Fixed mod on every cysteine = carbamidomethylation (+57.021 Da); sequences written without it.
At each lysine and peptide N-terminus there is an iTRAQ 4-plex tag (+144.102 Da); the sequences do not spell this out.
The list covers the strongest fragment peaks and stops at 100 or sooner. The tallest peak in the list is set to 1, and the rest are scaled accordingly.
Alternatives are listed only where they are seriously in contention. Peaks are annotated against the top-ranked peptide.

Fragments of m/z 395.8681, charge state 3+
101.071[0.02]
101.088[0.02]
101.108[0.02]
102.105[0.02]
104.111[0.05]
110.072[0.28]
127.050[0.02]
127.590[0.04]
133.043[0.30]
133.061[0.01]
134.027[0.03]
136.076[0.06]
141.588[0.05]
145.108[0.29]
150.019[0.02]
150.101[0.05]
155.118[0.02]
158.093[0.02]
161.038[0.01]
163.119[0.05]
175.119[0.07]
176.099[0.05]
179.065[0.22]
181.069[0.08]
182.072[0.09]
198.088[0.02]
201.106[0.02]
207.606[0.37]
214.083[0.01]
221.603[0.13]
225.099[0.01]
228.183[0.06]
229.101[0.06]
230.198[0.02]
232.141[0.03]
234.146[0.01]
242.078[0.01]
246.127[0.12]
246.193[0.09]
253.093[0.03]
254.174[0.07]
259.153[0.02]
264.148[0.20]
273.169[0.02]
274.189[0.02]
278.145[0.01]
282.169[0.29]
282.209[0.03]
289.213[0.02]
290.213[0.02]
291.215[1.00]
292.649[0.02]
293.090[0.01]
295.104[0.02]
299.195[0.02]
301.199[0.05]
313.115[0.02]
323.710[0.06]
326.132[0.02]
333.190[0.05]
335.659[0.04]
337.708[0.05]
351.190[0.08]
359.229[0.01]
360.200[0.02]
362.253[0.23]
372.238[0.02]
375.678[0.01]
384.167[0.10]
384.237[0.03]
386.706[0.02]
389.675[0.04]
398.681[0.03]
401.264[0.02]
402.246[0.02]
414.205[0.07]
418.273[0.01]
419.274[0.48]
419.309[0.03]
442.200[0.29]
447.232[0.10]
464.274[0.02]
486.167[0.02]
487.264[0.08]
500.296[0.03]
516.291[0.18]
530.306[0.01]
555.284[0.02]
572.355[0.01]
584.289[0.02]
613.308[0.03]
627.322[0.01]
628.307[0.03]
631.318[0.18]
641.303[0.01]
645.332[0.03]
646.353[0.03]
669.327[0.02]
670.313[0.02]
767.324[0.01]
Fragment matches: y1 (291.215); y3 (419.274); imm(C(cam)) (133.043); b1 (282.169); tag ion (145.108); b2 (442.200); imm(H) (110.072); y2 (362.253); y4 (516.291); y5 (631.318); b2^2 (221.603); b5^2 (384.167); a2 (414.205); a1 (254.174); b1^2 (141.588); b4^2 (335.659); y5-H2O (613.308); y3-H2O (401.264); y1-NH3 (274.189); y3-NH3 (402.246); b3 (555.284); b4 (670.313); int CLDN[-17.0265] (486.167); b5 (767.324); b3^2 (278.145)
Top candidate: HCLDN[-17.0265]GAK
Estimated probability: 90%
PTMs: ammonia loss on N5
Intensity explained: 56%
Bonds covered: 7 of 7
Protein's organism: Mus musculus
Order taken from the database: none

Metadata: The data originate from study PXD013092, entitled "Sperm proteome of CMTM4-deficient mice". Sample origin: Mus musculus. Experimental condition: material: sperm; itraq mix: Cmtm4 knockout and wild type. Proteolysis: trypsin. Data were collected on Q Exactive.